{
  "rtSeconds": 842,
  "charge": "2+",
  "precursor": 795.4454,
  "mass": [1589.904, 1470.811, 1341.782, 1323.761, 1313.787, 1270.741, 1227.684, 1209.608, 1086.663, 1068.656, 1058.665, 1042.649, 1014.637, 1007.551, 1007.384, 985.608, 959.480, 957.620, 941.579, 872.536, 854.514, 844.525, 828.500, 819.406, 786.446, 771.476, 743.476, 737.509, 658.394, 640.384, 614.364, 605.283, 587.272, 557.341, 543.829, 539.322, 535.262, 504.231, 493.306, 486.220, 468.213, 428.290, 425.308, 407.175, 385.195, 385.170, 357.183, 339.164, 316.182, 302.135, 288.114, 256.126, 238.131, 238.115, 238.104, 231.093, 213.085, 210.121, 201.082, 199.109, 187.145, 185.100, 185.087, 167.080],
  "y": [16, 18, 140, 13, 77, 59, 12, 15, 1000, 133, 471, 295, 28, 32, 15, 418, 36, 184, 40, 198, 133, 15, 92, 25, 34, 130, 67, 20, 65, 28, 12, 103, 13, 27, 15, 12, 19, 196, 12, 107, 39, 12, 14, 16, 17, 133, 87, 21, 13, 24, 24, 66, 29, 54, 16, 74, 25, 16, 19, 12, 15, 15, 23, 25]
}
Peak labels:
y4	407.175
y5 +P	504.231
y6 +T	605.283
y8 +TL	819.406
b5	557.341
b6 +T	658.394
b7 +I	771.476
b8 +T	872.536
b9 +L	985.608
b9^2+	493.306
b10 +T	1086.663
b10^2+	543.829
b12 +PS	1270.741
b13 +A	1341.782
b14 +E	1470.811
y2-H2O	231.093
y3-H2O	302.135
y5-H2O	486.220
y6-H2O	587.272
b5-H2O	539.322
b6-H2O	640.384
b8-H2O	854.514
b10-H2O	1068.656
b13-H2O	1323.761
a7	743.476
a8	844.525
a9	957.620
a10	1058.665
a13	1313.787
prec-H2O^2+	786.446
internal TP	199.109
internal PSA-H2O	238.115
internal PSA	256.126
internal TPSA	357.183
internal PSAE	385.170
Possible peptides:
* IVRSTTITLTPSAET | almost certain, 99%
Backbone bonds with an ion: 10 of 14 | Protein: Multiple epidermal growth factor-like domains protein 8 (MEGF8, Q7Z7M0) | Location: 702-716 | Precursor neutral mass: 1588.876 Da | Order not fixed by the main ion series: I1-T5

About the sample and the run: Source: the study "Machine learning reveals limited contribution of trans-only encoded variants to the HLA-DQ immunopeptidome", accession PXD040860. Sample source (organism): Homo sapiens. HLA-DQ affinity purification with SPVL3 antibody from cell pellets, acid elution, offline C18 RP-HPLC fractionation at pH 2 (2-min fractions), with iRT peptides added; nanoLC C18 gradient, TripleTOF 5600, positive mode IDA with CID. Sample conditions: run type: fraction series; strain: IHW09060; material: HLA-homozygous B lymphoblastoid cells; medium: RPMI with 15% fetal bovine serum and sodium pyruvate; extract: HLA-DQ-bound peptides (SPVL3 antibody affinity eluate); fraction: RP-HPLC fraction 19. Protease treatment was omitted before the peptides were measured. Mass spectrometer: TripleTOF 5600.